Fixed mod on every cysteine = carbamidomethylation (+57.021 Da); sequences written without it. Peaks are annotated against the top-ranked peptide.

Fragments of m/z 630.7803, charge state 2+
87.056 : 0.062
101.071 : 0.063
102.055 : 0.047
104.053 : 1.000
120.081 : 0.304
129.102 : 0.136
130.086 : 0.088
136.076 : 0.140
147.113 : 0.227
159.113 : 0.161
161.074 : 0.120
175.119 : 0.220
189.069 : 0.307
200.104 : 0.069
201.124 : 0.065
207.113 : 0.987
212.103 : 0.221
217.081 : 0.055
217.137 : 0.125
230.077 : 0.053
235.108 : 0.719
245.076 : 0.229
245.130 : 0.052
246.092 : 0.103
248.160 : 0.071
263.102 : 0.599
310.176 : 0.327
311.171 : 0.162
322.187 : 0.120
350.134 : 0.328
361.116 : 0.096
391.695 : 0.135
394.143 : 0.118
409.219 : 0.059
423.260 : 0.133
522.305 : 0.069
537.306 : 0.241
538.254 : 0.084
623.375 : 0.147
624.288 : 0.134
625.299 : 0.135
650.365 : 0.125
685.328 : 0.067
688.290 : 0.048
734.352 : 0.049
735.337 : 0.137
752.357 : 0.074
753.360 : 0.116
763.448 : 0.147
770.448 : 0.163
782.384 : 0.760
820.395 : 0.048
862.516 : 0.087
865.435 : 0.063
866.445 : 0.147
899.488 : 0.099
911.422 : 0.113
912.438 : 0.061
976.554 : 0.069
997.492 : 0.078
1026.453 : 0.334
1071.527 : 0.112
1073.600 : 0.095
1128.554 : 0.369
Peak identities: y1 +R = 175.119, y2 +F = 322.187, y5 +FSE = 685.328, y6 +P = 782.384, y6 2+ = 391.695, y7 +E = 911.422, y8 +D = 1026.453, b2 +SF = 235.108, b3 +D = 350.134, a2 = 207.113, imm. E = 102.055, imm. F = 120.081
Sequences that fit:
1. SFDEPFSEFR	secure
Monoisotopic mass: 1259.5459 Da | Explained intensity: 35% | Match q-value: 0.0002 | Protein: Cytochrome P450 (PSYICH_LOCUS11538, A0A9P0GI74) | Residues: 193-202 | Neutral mass: 1259.546 Da | Residues whose order the peaks leave open: S1-F2, F6-E8
Likely co-fragmented peptide: MGGDEFSLIYK, charge 2, m/z 630.30; its peaks: y1 = 147.113, b2 = 189.069, b3 = 246.092, y2 = 310.176, b4 = 361.116, y3 = 423.260, y5 = 623.375, y6 = 770.448, y7 = 899.488, y10 = 1128.554

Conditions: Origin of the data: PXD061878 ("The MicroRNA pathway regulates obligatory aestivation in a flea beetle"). The biological material was derived from Psylliodes chrysocephalus. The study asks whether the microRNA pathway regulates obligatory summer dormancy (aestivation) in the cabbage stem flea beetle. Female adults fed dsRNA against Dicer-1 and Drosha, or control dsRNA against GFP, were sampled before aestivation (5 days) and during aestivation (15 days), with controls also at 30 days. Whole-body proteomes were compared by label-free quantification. Sample conditions: material: whole body, adult females (pool of 4). Proteolysis was carried out with trypsin. Recorded with HCD fragmentation (instrument: Q Exactive).